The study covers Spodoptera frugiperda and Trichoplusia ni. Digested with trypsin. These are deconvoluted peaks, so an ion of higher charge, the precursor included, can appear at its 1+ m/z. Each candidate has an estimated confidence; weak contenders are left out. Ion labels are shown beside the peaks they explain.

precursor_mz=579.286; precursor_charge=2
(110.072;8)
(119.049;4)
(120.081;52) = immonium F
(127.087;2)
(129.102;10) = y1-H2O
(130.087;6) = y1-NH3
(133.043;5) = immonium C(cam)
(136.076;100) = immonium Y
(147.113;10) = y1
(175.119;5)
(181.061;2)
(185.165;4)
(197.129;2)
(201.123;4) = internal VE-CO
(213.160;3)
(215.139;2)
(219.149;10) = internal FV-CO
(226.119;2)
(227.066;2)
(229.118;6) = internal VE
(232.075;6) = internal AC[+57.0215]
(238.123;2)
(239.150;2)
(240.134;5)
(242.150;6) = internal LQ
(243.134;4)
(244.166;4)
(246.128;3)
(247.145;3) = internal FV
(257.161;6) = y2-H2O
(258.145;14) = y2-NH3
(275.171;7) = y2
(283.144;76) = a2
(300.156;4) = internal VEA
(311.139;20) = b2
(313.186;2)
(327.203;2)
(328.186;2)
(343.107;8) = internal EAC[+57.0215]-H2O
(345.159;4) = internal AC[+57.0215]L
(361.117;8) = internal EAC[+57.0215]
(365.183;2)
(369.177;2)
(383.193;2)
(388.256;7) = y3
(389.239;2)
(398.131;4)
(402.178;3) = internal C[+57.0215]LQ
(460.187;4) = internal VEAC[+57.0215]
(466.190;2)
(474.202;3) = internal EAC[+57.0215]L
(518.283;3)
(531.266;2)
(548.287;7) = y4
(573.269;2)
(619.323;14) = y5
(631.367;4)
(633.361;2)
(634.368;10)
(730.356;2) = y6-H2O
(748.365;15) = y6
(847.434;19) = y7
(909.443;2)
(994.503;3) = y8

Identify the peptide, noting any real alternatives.
- YFVEAC[+57.0215]LQK (99%)

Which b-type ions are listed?
b2.

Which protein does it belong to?
non-specific serine/threonine protein kinase (LOC118274521, A0A9R0ENL9, Spodoptera frugiperda), residues 257 to 265; the same sequence is also encoded elsewhere (other genes: 2).